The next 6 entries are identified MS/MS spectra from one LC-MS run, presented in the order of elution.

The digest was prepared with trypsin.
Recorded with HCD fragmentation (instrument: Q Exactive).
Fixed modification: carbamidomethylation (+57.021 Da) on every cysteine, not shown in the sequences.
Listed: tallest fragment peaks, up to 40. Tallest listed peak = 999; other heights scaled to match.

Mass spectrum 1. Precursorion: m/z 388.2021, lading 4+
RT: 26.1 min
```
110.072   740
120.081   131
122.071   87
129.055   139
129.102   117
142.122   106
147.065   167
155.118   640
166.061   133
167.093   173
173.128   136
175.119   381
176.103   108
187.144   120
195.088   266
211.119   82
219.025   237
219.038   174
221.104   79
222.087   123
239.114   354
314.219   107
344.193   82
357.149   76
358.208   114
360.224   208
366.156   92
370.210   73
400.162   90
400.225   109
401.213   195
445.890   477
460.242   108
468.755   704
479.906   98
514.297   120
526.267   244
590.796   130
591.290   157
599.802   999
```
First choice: ITHFDHERIPER (very strong)
Calculated mass: 1548.7797 Da; Intensity explained: 60%
Peak labels: 110.072 H immonium, 120.081 F immonium, 175.119 y_1, 187.144 a_2, 211.119 int(TH-28), 221.104 int(TH-18), 239.114 int(TH), 400.162 int(HFD), 400.225 y_6^2, 401.213 y_3, 445.890 y_10^3, 460.242 y_7-17^2, 468.755 y_7^2, 514.297 y_4, 526.267 y_8^2, 590.796 y_9-18^2, 591.290 y_9-17^2, 599.802 y_9^2

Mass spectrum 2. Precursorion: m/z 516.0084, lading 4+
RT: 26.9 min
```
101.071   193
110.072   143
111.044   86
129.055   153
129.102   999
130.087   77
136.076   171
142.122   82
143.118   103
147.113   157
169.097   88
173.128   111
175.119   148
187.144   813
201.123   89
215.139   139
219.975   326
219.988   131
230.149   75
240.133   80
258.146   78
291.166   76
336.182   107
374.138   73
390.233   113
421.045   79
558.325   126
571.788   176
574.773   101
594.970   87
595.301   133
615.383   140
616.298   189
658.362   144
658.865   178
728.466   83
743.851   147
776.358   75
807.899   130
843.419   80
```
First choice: TLPAKCELPM(ox)RDNEVGSK (strong)
Calculated mass: 2060.0031 Da; Intensity explained: 43%
Peak labels: 129.102 y_1-18, 130.087 y_1-17, 147.113 y_1, 187.144 a_2, 215.139 b_2, 291.166 y_3, 336.182 b_6^2, 390.233 y_4, 574.773 y_10^2, 616.298 y_16^3

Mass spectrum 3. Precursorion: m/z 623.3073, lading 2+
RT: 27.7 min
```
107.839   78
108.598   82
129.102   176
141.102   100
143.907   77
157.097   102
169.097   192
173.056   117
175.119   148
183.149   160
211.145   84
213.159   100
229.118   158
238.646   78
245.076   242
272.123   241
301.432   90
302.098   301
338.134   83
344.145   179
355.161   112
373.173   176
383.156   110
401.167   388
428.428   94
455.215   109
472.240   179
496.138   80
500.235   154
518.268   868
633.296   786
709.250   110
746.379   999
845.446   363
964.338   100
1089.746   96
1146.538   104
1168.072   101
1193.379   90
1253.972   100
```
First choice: VGDEVIDGSAAGR (very strong)
Calculated mass: 1244.5997 Da; Intensity explained: 75%
Peak labels: 129.102 a_2, 157.097 b_2, 173.056 int(GD), 175.119 y_1, 213.159 int(VI), 229.118 int(EV), 245.076 int(DE), 272.123 b_3, 302.098 int(GDE), 344.145 int(DEV), 373.173 a_4, 383.156 b_4-18, 401.167 b_4, 472.240 a_5, 500.235 b_5, 518.268 y_6, 633.296 y_7, 746.379 y_8, 845.446 y_9, 1146.538 y_12

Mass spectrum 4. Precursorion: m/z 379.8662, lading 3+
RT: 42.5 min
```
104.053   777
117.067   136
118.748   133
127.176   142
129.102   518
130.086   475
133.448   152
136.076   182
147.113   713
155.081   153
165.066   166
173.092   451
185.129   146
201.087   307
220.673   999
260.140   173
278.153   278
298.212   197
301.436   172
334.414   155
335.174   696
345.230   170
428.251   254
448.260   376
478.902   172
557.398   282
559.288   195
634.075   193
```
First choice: KIADMMIGMK (very strong)
Calculated mass: 1136.5756 Da; Intensity explained: 53%
Peak labels: 104.053 M immonium, 129.102 y_1-18, 130.086 y_1-17, 147.113 y_1, 185.129 int(IA), 260.140 y_2-18, 278.153 y_2, 335.174 y_3, 428.251 b_4, 448.260 y_4, 559.288 b_5

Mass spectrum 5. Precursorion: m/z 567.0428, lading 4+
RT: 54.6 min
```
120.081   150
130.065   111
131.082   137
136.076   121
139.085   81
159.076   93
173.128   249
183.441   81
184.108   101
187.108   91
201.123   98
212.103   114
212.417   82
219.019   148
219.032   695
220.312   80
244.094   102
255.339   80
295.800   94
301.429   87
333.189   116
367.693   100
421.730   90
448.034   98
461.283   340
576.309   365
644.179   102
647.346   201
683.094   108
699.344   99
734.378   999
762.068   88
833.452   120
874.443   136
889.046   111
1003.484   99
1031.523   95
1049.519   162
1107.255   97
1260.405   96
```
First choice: AGTVDRFLNELDTVSADSARK (strong)
Calculated mass: 2264.1397 Da; Intensity explained: 53%
Peak labels: 120.081 F immonium, 131.082 int(GT-28), 159.076 int(GT), 173.128 int(TV-28), 187.108 int(VS), 201.123 int(TV), 212.103 b_3-18, 244.094 int(NE), 367.693 y_7^2, 421.730 b_8-18^2, 461.283 y_4, 576.309 y_5, 647.346 y_6, 734.378 y_7, 833.452 y_8, 1049.519 y_10

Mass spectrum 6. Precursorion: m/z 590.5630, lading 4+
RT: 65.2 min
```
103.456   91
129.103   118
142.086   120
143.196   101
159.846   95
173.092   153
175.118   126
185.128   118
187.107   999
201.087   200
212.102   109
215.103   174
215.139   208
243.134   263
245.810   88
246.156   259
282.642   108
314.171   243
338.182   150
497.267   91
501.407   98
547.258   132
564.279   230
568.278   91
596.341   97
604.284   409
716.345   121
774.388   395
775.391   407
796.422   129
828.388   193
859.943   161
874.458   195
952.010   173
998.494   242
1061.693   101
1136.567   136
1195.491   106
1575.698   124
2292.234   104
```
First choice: DVLEALAGVIDKHGITYPEYR (strong)
Calculated mass: 2358.2220 Da; Intensity explained: 39%
Peak labels: 175.118 y_1, 187.107 a_2, 215.103 b_2, 282.642 y_4^2, 314.171 int(LEA), 338.182 y_2, 564.279 y_4, 568.278 y_9^2, 828.388 y_6, 859.943 y_15^2, 952.010 y_17^2, 998.494 y_8